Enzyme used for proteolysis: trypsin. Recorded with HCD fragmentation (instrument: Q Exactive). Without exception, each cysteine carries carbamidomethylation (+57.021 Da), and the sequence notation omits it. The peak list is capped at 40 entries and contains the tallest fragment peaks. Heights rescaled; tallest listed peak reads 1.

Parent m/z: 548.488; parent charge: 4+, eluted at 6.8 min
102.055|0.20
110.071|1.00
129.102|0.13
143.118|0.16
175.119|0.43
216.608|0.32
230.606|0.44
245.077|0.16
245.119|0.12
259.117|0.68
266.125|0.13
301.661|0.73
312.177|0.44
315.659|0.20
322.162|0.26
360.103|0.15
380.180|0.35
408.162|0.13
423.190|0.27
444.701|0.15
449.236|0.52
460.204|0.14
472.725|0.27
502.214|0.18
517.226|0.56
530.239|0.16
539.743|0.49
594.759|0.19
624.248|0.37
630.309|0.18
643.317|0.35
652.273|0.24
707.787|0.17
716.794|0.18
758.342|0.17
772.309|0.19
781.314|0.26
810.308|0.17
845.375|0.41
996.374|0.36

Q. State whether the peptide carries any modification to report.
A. The answer is no.

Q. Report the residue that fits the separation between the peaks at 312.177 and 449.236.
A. That is a gap of 137.059, so it matches histidine (H) (residue mass 137.059).

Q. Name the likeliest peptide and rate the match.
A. HQGHGIEEDEDVSDGHHHR
Estimated confidence: 99%
Runners-up: none close

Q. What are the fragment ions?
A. imm H (110.071), b5²⁺ (259.117), b5 (517.226), y3 (449.236), y2 (312.177), b4²⁺ (230.606), y1 (175.119), y7 (845.375), b11²⁺ (624.248), b7²⁺ (380.180), y5 (643.317), y3-NH3²⁺ (216.608), y8²⁺ (472.725), y7²⁺ (423.190), y13²⁺ (781.314), y5²⁺ (322.162), y11²⁺ (652.273), b6²⁺ (315.659), imm E (102.055), y13-H2O²⁺ (772.309), y10²⁺ (594.759), b6 (630.309), y12²⁺ (716.794), b9²⁺ (502.214), y12-H2O²⁺ (707.787), y6 (758.342), int ED (245.077), y9²⁺ (530.239), b8²⁺ (444.701), int DED (360.103), b4 (460.204), b2 (266.125)

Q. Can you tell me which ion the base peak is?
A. The identity of the m/z 110.071 peak is imm H: the immonium ion of histidine.

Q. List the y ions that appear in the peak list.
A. y1, y2, y3, y5, y6, y7, y8, y9, y10, y11, y12 and y13.